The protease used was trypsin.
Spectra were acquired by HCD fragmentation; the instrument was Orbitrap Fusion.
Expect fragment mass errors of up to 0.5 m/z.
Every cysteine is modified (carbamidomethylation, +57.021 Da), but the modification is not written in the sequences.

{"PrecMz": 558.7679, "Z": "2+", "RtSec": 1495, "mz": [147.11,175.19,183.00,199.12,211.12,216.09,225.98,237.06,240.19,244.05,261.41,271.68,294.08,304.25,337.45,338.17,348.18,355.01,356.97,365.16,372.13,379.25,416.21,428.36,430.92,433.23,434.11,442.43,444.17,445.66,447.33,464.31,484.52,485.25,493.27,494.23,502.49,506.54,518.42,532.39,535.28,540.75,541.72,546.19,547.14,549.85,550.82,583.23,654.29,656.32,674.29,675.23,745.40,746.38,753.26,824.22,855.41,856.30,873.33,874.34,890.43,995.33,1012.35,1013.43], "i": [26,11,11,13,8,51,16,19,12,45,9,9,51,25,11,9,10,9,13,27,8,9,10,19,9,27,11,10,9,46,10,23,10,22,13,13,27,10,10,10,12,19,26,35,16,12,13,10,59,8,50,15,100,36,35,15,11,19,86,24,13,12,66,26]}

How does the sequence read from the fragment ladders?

The precursor has m/z 558.7679 and charge 2+, which gives a neutral mass of 1115.521 Da.

We read the y series from the C-terminus, starting from water plus a proton (19.018):
y1 175.19: +156.17 = R
y2 304.25: +129.06 = E
y3 433.23: +128.98 = E
y4 546.19: +112.96 = L/I
y5 674.29: +128.10 = K/Q
y6 745.40: +71.11 = A
y7 873.33: +127.93 = K/Q
From the final y ion to the full peptide (MH+): 243.20 = tentatively D + K/Q, or E + N, or G + W, or R + S, order unknown

Starting from a proton (1.007), the b series reads from the N-terminus:
b2 244.05: +243.04 = tentatively D + K/Q, or E + N, or G + W, or R + S, order unknown
b3 372.13: +128.08 = K/Q

These steps get as far as <243.04>(K/Q)A(K/Q)LEER, leaving the gaps open. L is written for L/I.

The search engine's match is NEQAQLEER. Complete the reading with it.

Gap 243.04 -> NE (243.086)
Peptide mass: 1115.521 Da (calculated).

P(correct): 99%
Identified fragments: {"175.19": "y1", "304.25": "y2", "433.23": "y3", "546.19": "y4", "674.29": "y5", "745.40": "y6", "873.33": "y7", "244.05": "b2", "372.13": "b3", "416.21": "y3-17", "855.41": "y7-18", "225.98": "b2-18", "355.01": "b3-17", "216.09": "a2", "656.32": "y5-18 or a6", "549.85": "p-18^2+", "547.14": "y4 isotope", "675.23": "y5 isotope", "746.38": "y6 isotope", "874.34": "y7 isotope"}